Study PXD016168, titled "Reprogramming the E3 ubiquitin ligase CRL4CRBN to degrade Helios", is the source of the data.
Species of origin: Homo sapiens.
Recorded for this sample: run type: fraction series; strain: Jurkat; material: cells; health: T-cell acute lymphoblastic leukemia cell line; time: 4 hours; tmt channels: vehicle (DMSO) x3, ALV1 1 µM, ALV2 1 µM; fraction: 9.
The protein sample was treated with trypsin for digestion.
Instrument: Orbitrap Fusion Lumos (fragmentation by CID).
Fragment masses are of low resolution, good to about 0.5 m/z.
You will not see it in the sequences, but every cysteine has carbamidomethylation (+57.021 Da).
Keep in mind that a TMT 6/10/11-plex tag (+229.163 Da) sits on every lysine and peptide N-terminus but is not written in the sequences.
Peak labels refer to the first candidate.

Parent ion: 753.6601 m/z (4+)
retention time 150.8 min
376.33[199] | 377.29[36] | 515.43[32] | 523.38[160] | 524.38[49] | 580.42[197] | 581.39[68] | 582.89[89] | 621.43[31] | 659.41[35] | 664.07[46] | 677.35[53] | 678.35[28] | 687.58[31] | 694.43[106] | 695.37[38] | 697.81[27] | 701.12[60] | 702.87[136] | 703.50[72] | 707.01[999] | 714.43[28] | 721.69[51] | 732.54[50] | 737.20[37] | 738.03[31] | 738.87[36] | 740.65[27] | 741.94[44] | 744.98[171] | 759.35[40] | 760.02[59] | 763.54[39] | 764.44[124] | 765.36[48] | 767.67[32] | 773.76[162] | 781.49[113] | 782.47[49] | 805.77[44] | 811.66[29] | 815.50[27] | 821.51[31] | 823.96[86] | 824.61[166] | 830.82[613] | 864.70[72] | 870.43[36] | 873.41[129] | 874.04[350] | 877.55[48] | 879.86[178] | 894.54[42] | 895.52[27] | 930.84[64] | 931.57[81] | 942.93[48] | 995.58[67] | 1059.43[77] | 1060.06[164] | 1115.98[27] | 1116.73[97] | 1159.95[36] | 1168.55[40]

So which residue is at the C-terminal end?
Lysine, symbol K.

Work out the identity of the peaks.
{"376.33": "y1 +K", "523.38": "y2 +F", "580.42": "y3 +G", "694.43": "y4 +N", "781.49": "y5 +S", "894.54": "y6 +L", "732.54": "b5", "702.87": "b9 2+", "823.96": "b11 2+ +LE", "873.41": "b12 2+ +V", "763.54": "y5-H2O", "764.44": "y5-NH3", "877.55": "y6-NH3", "714.43": "b5-H2O", "377.29": "y1 13C", "524.38": "y2 13C", "581.39": "y3 13C", "695.37": "y4 13C", "765.36": "y5-NH3 13C", "782.47": "y5 13C", "895.52": "y6 13C"}

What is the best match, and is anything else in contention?
* ATQDSDTVKLEVDQELSNGFK, high, 99%

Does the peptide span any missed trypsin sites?
The chain stayed uncut after K9, which makes 1.